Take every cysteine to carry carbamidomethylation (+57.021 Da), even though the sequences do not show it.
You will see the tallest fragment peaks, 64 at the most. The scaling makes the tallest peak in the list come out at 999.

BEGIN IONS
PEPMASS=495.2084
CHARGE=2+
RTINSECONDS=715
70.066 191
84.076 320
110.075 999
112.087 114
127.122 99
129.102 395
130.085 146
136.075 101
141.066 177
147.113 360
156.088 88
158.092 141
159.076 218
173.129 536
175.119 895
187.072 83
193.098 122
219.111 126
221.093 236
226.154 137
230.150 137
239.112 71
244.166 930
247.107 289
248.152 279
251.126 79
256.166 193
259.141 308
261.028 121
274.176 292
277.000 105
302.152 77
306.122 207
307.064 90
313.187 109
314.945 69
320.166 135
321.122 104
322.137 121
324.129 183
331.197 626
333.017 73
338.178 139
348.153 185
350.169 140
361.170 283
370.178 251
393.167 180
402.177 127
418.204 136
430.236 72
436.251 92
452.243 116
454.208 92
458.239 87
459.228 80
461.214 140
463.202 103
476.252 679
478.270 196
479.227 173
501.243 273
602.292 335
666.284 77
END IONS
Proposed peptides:
* GEHTM[Oxidation]QDR	fairly high
Precursor error: -1.0 ppm
Share of listed intensity explained: 23%
Bond coverage: 4 of 7
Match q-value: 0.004
Protein: Small ribosomal subunit protein uS7 (rpsG, Q97SQ4)
Location: 112-119
Protein's organism: Streptococcus pneumoniae
Order taken from the database: G1-E2, T4-M5, Q6-D7
Peak assignments: 175.119 = y1 | 602.292 = y5-CH4SO | 501.243 = y4-CH4SO | 370.178 = y6-CH4SO++ | 159.076 = a2 | 306.122 = b3-H2O | 324.129 = b3 | 393.167 = y6-H2O++ | 158.092 = y1-NH3 | 418.204 = y3 | 402.177 = y6++ | 112.087 = imm R-NH3 | 187.072 = b2 | 666.284 = y5

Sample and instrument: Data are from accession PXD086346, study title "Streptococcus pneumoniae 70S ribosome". The biological source of the sample is Streptococcus pneumoniae TIGR4. Sample details: strain: TIGR4; material: purified 70S ribosome; genotype: wild type; extract: in-gel trypsin digest, three gel slices. Digestion enzyme: trypsin. Instrument: Q Exactive HF.